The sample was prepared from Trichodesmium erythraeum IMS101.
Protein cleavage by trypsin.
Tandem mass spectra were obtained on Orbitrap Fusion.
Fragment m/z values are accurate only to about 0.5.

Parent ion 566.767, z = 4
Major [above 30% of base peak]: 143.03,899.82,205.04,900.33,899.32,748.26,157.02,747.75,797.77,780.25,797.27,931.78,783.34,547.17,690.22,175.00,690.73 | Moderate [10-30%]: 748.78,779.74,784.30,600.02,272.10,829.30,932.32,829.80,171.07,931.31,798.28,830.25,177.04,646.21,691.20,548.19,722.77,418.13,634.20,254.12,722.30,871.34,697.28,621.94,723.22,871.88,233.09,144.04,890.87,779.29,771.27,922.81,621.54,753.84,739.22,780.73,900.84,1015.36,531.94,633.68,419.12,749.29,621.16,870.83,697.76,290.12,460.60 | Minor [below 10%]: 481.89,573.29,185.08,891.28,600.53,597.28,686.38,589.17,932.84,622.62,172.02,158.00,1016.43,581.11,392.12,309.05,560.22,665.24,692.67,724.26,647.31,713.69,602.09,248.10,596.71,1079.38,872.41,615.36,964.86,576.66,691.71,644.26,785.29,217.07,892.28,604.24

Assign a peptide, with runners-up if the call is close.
{"GITMGFVDLM[Oxidation]REDHVEQDR": 0.99}

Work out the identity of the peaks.
  175.00 y1
  290.12 y2
  418.13 y3
  547.17 y4
  646.21 y5
  783.34 y6
  722.30 y11++
  780.25 y12++
  829.30 y13++
  931.78 y15++
  171.07 b2
  157.02 y1-H2O
  254.12 b3-H2O
  589.17 b6-H2O
  143.03 a2
  272.10 b3 or y2-H2O
  647.31 y5 isotope

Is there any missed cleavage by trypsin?
1: after R11.

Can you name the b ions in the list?
b2.